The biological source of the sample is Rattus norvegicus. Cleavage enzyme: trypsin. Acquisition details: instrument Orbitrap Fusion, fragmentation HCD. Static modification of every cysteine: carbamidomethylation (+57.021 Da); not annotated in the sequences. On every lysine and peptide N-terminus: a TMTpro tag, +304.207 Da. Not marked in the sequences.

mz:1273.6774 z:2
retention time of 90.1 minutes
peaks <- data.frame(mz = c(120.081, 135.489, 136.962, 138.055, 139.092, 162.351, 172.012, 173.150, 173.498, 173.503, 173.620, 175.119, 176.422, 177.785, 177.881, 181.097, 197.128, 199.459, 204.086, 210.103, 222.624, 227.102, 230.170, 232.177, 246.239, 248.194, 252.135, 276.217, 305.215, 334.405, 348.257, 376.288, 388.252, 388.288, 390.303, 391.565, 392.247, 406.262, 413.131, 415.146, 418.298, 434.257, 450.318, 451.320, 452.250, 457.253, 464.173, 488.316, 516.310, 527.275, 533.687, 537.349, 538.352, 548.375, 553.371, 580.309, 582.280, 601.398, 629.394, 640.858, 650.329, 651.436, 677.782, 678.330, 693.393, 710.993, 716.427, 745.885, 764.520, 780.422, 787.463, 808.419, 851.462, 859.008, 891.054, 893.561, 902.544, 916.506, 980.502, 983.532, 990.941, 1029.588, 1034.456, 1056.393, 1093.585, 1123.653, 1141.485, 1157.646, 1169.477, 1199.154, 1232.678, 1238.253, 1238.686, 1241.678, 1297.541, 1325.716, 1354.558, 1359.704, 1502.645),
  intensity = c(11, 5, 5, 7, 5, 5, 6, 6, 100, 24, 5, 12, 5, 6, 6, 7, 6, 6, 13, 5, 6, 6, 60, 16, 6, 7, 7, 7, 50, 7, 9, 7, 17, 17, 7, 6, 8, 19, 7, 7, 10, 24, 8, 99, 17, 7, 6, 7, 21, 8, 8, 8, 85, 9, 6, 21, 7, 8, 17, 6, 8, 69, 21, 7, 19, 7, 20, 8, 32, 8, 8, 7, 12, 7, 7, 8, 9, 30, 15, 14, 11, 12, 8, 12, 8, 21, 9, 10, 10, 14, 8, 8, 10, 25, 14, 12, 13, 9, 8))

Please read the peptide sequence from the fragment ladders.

The 2+ precursor ion, m/z 1273.6774, has neutral mass 2545.340 Da.

y series, read from the C-terminus, beginning at water plus a proton (19.018):
y1 451.320: +432.302 = K(+304.21)
y2 538.352: +87.032 = S
y3 651.436: +113.084 = L/I
y4 764.520: +113.084 = L/I
y5 893.561: +129.041 = E
y7 1123.653: +230.092 = a gap consistent with E + T, or M + V
y8 1238.686: +115.033 = D
y9 1325.716: +87.030 = S
Subtract the last y ion from the whole peptide (MH+): 1220.63 = a gap of unknown composition

b ions: N-terminus first, starting mass one proton (1.007):
b1 452.250: +451.243 = M(+15.99) with the terminal +304.21
b2 580.309: +128.059 = Q
b3 693.393: +113.084 = L/I
b4 780.422: +87.029 = S
b5 851.462: +71.040 = A
b6 980.502: +129.040 = E
b7 1093.585: +113.083 = L/I

Between the cleavages of b 1093.585 and y 1325.716, by the precursor mass: 128.05 = Q

Combined: M[Oxidation]QLSAELQSD{230.092}ELLSK. These steps give only the mass of each gap. L is written for L/I.

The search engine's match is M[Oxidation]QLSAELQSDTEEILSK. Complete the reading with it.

TE accounts for the 230.092 gap (calc. 230.090).
Peptide mass: 2545.344 Da (calculated).

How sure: confident, 99%
Matched peaks:
451.32  y1
538.35  y2
651.44  y3
764.52  y4
893.56  y5
1123.65  y7
1238.69  y8
1325.72  y9
452.25  b1
580.31  b2
693.39  b3
780.42  b4
851.46  b5
980.50  b6
1093.59  b7
516.31  b2-CH4SO
629.39  b3-CH4SO
716.43  b4-CH4SO
787.46  b5-CH4SO
916.51  b6-CH4SO
1029.59  b7-CH4SO
1157.65  b8-CH4SO
1359.70  b10-CH4SO
1241.68  parent-CH4SO^2
305.22  tag ion